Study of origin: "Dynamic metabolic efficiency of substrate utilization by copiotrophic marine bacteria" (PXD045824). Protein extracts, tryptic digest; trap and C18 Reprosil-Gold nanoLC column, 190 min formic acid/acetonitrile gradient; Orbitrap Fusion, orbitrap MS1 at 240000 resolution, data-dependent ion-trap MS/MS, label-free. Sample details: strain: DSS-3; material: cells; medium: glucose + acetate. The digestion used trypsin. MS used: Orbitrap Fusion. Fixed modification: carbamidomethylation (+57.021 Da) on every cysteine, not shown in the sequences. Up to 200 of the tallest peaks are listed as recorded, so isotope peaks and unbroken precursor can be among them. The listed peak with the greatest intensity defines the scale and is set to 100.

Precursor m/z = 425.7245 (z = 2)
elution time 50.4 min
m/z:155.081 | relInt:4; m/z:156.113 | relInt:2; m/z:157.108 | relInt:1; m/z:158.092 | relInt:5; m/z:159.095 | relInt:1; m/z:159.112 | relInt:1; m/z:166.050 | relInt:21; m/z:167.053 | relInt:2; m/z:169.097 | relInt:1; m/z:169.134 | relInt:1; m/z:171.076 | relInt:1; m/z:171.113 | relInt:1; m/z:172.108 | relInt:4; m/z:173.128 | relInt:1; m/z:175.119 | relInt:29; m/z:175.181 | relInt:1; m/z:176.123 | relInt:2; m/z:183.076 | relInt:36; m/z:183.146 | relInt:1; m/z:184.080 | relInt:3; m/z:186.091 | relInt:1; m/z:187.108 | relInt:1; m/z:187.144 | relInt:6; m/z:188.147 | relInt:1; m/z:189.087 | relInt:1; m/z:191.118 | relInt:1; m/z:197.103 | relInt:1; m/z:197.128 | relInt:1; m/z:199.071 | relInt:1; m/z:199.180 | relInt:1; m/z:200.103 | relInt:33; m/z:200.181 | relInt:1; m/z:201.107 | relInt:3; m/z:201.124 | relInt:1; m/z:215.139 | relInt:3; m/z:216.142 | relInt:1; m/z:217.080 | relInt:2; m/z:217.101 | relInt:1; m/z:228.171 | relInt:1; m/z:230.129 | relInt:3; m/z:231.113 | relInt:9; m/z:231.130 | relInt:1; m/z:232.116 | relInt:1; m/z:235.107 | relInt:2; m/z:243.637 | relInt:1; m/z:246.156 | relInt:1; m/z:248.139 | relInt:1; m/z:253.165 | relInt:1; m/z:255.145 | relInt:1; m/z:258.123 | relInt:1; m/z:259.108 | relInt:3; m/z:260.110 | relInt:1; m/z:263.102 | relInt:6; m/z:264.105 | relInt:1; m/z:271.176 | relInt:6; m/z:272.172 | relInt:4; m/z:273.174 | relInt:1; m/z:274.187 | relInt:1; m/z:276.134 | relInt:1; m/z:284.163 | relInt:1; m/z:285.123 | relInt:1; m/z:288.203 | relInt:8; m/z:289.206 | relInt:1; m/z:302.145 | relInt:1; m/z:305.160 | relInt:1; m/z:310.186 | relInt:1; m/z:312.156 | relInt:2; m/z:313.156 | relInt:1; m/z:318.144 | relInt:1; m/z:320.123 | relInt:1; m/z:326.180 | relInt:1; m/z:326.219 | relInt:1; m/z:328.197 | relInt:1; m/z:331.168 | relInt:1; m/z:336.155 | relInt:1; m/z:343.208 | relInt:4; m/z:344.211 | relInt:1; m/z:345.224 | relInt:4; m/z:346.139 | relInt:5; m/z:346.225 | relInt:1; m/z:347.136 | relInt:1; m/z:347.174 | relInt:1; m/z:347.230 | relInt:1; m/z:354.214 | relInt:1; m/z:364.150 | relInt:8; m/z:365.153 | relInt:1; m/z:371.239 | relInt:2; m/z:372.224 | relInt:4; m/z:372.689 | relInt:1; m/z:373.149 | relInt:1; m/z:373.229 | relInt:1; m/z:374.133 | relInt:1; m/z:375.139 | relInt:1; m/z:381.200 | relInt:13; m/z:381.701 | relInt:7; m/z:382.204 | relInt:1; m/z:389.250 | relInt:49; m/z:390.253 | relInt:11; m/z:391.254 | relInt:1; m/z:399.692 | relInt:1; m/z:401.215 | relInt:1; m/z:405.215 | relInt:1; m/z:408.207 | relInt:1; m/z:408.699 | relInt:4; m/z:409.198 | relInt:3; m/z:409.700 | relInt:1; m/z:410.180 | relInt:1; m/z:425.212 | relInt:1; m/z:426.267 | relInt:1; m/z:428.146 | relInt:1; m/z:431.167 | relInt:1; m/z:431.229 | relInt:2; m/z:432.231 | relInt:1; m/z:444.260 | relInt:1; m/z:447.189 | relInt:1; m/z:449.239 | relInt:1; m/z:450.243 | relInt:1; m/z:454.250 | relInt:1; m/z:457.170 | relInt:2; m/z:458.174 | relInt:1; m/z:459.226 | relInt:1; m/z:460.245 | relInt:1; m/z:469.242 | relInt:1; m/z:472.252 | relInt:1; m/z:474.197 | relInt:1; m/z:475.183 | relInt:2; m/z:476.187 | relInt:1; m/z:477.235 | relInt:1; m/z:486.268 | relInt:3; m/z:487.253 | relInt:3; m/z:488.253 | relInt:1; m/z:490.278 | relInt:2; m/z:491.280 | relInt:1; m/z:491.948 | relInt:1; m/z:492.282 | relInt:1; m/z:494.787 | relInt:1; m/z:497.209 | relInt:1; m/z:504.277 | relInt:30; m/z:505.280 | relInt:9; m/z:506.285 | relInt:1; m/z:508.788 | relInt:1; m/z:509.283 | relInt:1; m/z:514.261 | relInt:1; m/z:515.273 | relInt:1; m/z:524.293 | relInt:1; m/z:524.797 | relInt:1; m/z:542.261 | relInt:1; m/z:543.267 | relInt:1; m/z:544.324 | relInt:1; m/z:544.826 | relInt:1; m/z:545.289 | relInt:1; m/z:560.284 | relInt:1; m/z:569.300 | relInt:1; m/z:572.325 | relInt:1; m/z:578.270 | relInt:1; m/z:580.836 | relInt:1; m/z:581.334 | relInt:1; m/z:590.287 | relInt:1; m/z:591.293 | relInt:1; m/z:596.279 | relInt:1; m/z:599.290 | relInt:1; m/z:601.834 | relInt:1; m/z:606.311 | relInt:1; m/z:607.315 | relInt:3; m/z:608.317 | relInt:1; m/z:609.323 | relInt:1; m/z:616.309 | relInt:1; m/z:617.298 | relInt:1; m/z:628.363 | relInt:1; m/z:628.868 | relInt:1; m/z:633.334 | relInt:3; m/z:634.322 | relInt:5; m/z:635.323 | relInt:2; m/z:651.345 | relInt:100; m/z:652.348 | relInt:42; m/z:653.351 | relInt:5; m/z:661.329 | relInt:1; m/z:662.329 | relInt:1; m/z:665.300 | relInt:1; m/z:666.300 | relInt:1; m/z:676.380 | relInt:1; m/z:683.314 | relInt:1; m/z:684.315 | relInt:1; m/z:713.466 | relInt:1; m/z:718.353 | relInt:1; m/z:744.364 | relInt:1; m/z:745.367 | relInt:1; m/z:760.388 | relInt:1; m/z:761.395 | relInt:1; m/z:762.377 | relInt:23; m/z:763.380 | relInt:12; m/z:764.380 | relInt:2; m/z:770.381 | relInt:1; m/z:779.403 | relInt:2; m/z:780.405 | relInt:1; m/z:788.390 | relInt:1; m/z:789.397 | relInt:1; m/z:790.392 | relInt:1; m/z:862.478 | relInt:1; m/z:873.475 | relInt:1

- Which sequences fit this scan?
  AQFDTIR
Chance of being right: 0.99

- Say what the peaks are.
  175.12 y1, 288.20 y2, 389.25 y3, 504.28 y4, 651.35 y5, 326.18 y5^2, 779.40 y6, 200.10 b2, 347.17 b3, 157.11 y1-18, 158.09 y1-17, 271.18 y2-17, 371.24 y3-18, 372.22 y3-17, 486.27 y4-18, 487.25 y4-17, 243.64 y4-18^2, 633.33 y5-18, 634.32 y5-17, 761.40 y6-18, 762.38 y6-17, 381.20 y6-18^2, 183.08 b2-17, 172.11 a2, 187.14 internal TI-28, 189.09 internal DT-28, 197.13 internal TI-18, 199.07 internal DT-18, 215.14 internal TI, 217.08 internal DT, 235.11 internal FD-28, 248.14 internal QF-28, 263.10 internal FD, 276.13 internal QF, 346.14 internal FDT-18, 364.15 internal FDT, 477.24 internal FDTI, 159.10 y1-17 iso1, 176.12 y1 iso1, 184.08 b2-17 iso1, 188.15 internal TI-28 iso1, 201.11 b2 iso1, 216.14 internal TI iso1, 264.11 internal FD iso1, 289.21 y2 iso1, 365.15 internal FDT iso1, 373.23 y3-17 iso1, 381.70 y6-18^2 iso1, 382.20 y6-18^2 iso2, 390.25 y3 iso1, 391.25 y3 iso2, 488.25 y4-17 iso1, 505.28 y4 iso1, 506.29 y4 iso2, 635.32 y5-17 iso1, 652.35 y5 iso1, 653.35 y5 iso2, 763.38 y6-17 iso1, 764.38 y6-17 iso2, 780.41 y6 iso1
Another precursor seems to contribute: SGGAHSVSVFPAR [z=3] - 246.16 y2, 343.21 y3, 410.18 b5, 490.28 y4, 497.21 b6, 596.28 b7, 676.38 y6, 683.31 b8, 862.48 y8